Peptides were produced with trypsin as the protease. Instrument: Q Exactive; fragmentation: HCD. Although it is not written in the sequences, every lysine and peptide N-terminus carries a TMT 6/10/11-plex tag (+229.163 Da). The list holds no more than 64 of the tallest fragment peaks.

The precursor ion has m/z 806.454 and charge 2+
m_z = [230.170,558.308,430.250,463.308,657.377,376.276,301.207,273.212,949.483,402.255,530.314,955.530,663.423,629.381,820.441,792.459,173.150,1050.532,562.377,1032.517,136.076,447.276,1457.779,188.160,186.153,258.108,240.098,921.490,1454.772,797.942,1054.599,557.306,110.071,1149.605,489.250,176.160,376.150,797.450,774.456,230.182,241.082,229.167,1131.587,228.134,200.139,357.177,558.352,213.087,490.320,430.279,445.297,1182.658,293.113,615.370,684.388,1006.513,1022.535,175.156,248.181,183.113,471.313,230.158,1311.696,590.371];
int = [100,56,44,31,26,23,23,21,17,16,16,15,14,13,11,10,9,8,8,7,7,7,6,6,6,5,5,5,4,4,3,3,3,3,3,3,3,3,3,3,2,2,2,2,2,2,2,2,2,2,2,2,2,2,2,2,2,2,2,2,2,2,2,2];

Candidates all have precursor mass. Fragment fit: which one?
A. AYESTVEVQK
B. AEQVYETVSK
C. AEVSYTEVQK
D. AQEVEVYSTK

Final answer: B, AEQVYETVSK. Matched fragment ions of the b and y series: 3 for A, 17 for B, 5 for C and 7 for D.

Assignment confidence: 0.99
Assigned peaks: 230.17 cleaved tag, 558.31 b3, 430.25 b2, 463.31 y2, 657.38 b4, 376.28 y1, 301.21 b1, 273.21 a1, 949.48 b6, 402.26 a2, 530.31 a3, 955.53 y6, 663.42 y4, 629.38 a4, 820.44 b5, 792.46 y5, 1050.53 b7, 562.38 y3, 1032.52 b7-H2O, 136.08 immonium Y, 258.11 int(EQ), 240.10 int(EQ-H2O), 921.49 a6, 797.94 precursor-NH3++, 1054.60 y7, 1149.61 b8, 797.45 precursor-H2O++, 774.46 y5-H2O, 1131.59 b8-H2O, 228.13 int(QV), 200.14 int(QV-CO), 357.18 int(EQV), 445.30 y2-H2O, 1182.66 y8, 293.11 int(YE), 1022.54 a7, 1311.70 y9